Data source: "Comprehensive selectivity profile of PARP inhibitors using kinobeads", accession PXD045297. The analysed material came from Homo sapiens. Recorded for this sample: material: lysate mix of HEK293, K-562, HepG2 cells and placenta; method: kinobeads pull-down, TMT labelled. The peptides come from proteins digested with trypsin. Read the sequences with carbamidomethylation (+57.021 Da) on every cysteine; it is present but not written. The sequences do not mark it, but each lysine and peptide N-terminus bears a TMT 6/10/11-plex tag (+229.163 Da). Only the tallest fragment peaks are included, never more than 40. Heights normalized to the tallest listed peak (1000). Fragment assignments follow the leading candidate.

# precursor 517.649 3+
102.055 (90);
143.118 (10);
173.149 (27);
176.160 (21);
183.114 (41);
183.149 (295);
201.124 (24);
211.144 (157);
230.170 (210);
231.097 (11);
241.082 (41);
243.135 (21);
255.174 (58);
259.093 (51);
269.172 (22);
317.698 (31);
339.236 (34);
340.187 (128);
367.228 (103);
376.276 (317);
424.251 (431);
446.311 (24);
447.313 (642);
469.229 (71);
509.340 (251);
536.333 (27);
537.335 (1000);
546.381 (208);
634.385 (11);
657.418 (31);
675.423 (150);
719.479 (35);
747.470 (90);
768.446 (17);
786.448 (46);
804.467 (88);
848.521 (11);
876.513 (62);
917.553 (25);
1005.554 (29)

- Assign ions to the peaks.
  [(376.276, "y1 +K"), (447.313, "y2 +A"), (546.381, "y3 +V"), (675.423, "y4 +E"), (804.467, "y5 +E"), (917.553, "y6 +L"), (367.228, "b1 +H"), (424.251, "b2 +G"), (537.335, "b3 +I"), (269.172, "b3++"), (634.385, "b4 +P"), (317.698, "b4++"), (747.470, "b5 +L"), (876.513, "b6 +E"), (1005.554, "b7 +E"), (657.418, "y4-H2O"), (786.448, "y5-H2O"), (339.236, "a1"), (509.340, "a3"), (719.479, "a5"), (848.521, "a6"), (183.149, "IP-CO internal"), (211.144, "IP internal"), (231.097, "EE-CO internal"), (241.082, "EE-H2O internal"), (243.135, "LE internal"), (259.093, "EE internal"), (340.187, "PLE internal"), (469.229, "PLEE internal"), (102.055, "imm. E"), (230.170, "whole tag")]

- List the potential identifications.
  HGIPLEEVAK
Confidence in the match: very high

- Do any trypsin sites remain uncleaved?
  No missed cleavages.

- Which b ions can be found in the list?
  b1, b2, b3, b4, b5, b6 and b7.